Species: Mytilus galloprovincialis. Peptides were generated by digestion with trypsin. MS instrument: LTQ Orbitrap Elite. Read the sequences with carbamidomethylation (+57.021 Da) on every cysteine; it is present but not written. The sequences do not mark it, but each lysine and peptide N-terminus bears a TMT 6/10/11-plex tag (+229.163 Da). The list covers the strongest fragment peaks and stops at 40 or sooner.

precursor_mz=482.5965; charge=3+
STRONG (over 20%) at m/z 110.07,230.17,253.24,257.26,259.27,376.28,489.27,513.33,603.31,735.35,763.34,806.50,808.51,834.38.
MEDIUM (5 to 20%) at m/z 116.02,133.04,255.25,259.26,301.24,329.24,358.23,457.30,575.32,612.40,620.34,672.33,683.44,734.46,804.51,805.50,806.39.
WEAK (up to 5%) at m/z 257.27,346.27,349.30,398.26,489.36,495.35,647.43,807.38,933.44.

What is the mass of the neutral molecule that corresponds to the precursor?
1444.768 Da, obtained as 3 × (m/z − 1.00728).

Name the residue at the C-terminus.
Lysine [K].

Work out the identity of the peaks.
110.07 -> immonium H | 133.04 -> immonium C(cam) | 230.17 -> whole tag | 301.24 -> a1 | 329.24 -> b1 | 376.28 -> y1 | 489.27 -> b2 | 513.33 -> y2 | 575.32 -> a3 | 603.31 -> b3 | 612.40 -> y3 | 683.44 -> y4 | 735.35 -> a4 | 763.34 -> b4 | 806.39 -> a5 | 834.38 -> b5 | 933.44 -> b6

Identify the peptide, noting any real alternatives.
VCNCAVHK (very high)

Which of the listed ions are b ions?
b1, b2, b3, b4, b5 and b6.

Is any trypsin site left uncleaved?
No site was missed.